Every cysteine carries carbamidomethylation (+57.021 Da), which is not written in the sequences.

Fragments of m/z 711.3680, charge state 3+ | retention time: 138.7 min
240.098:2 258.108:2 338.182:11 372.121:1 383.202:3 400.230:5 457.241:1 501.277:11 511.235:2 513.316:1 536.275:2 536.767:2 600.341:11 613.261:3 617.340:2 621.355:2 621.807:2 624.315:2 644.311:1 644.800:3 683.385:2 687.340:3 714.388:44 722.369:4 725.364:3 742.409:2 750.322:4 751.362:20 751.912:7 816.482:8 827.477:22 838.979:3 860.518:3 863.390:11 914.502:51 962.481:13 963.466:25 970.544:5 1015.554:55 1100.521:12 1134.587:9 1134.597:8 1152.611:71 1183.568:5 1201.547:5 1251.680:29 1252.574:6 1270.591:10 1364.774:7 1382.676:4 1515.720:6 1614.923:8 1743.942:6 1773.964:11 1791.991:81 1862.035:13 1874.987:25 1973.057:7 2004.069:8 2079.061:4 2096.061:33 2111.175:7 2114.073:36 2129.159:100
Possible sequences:
  QEMELHLVHTSINVTPQR - 0.99
Monoisotopic mass: 2131.0844 Da
Error: -1.1 ppm
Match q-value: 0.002
Residues whose order the peaks leave open: Q1-E2, L5-H6, P16-R18
Labelled peaks: 400.23 = y3, 501.28 = y4, 600.34 = y5, 714.39 = y6, 827.48 = y7, 914.50 = y8, 1015.55 = y9, 1152.61 = y10, 1251.68 = y11, 1364.77 = y12, 1614.92 = y14, 1743.94 = y15, 1874.99 = y16, 258.11 = b2, 383.20 = y3-NH3, 1134.60 = y10-H2O, 617.34 = y11-H2O^2, 742.41 = y13-H2O^2, 240.10 = b2-H2O, 372.12 = b3-NH3, 613.26 = b5-H2O, 750.32 = b6-H2O, 962.48 = b8-H2O, 963.47 = b8-NH3, 1100.52 = b9-NH3, 644.31 = b11-H2O^2, 644.80 = b11-NH3^2, 1515.72 = b13-NH3, 338.18 = internal-VHT, 511.24 = internal-MELH

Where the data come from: The sample analysed here came from Physcomitrium patens. Proteins were cut into peptides with trypsin. Mass spectrometer: LTQ Orbitrap Velos.